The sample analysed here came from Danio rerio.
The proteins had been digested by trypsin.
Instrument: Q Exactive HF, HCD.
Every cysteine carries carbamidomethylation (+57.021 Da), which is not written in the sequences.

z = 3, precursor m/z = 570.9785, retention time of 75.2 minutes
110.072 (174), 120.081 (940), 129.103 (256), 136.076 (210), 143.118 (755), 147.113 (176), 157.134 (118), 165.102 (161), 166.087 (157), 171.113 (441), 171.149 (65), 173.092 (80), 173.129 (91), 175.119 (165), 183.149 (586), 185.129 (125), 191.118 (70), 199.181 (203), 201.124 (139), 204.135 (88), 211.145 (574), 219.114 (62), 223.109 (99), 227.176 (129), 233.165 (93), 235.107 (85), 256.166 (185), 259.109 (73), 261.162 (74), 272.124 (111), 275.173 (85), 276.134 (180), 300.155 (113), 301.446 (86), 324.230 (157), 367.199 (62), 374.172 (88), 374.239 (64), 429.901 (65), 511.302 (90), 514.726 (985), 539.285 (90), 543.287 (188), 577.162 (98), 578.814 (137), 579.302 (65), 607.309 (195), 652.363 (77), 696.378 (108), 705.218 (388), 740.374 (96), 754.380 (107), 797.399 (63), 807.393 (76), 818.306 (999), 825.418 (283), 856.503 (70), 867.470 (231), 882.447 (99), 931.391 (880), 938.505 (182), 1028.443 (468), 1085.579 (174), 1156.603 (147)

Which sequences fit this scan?
GLEAALAFIENAHVAGK
Posterior probability: 0.99

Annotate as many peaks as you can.
147.113 = y1, 204.135 = y2, 275.173 = y3, 374.239 = y4, 511.302 = y5, 696.378 = y7, 825.418 = y8, 938.505 = y9, 1085.579 = y10, 543.287 = y10^2+, 1156.603 = y11, 578.814 = y11^2+, 171.113 = b2, 300.155 = b3, 129.103 = y1-18, 143.118 = a2, 256.166 = int. AAL, 272.124 = int. EAA, 110.072 = imm. H, 120.081 = imm. F

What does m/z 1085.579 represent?
The peak at m/z 1085.579 is assigned to y10, which represents the last 10 residues (FIENAHVAGK), charge 1+.

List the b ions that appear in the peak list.
b2 and b3.